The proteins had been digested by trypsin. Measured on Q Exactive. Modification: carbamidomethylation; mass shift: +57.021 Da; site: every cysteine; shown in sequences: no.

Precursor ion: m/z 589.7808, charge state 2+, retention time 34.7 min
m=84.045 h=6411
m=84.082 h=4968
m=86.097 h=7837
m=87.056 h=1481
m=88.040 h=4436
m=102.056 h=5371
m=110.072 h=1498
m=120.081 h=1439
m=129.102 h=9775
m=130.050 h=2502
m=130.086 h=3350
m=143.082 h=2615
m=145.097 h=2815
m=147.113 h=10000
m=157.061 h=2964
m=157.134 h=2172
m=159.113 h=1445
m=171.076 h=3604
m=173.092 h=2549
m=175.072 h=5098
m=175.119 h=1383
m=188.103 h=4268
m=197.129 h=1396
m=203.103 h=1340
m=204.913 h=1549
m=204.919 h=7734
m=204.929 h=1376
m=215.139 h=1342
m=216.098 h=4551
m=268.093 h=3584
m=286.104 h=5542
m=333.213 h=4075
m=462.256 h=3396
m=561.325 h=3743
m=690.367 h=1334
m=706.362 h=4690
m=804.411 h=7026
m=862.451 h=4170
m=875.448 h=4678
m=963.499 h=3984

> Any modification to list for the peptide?
Nope.

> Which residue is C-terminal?
Lysine, symbol K.

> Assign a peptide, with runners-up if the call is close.
DSTANEVESVK [99%]

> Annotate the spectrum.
{"y1": 147.113, "y1-H2O": 129.102, "y7": 804.411, "imm. E-H2O": 84.045, "b3-H2O": 286.104, "imm. E": 102.056, "a2": 175.072, "imm. K-NH3": 84.082, "y8": 875.448, "a1": 88.040, "y3": 333.213, "y5": 561.325, "y4": 462.256, "y1-NH3": 130.086, "imm. N": 87.056, "y6": 690.367}

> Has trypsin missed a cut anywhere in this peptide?
It has none.

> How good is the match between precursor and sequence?
Referenced to the computed m/z of 589.7804, the error is +0.7 ppm.

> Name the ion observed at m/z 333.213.
The signal at m/z 333.213 is annotated y3: the last 3 residues (SVK), charge 1+.